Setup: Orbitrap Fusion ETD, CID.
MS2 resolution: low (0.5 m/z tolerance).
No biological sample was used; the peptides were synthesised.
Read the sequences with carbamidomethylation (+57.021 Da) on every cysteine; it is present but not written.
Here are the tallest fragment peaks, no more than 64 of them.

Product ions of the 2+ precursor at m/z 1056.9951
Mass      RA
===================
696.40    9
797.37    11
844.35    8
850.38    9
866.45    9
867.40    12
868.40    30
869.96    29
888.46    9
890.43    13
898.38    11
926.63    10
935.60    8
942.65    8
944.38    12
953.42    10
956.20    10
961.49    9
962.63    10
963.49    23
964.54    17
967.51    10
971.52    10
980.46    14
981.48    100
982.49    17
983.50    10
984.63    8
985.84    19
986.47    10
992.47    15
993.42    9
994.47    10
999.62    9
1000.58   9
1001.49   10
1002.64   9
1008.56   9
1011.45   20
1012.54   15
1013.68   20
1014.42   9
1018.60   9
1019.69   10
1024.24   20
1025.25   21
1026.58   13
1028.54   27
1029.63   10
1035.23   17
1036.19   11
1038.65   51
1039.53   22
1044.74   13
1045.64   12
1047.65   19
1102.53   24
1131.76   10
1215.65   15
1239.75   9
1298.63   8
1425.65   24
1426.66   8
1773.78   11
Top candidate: DGDSPESPILGTFTGAEVPSH, probable
PTMs: none
Molecular formula: C91H137N23O35
Calculated mass: 2111.9647 Da
Cleavages seen: 9 of 20
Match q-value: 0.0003
Precursor neutral mass: 2111.976 Da
Fragment assignments: 869.96 (y17(2+)), 1425.65 (y14), 1102.53 (y11), 1011.45 (b10), 1215.65 (y12), 1012.54 (b10 isotope), 944.38 (y9), 797.37 (y8), 1773.78 (b18), 898.38 (b9), 999.62 (y20(2+)), 696.40 (y7), 1298.63 (b13-H2O), 1426.66 (y14 isotope)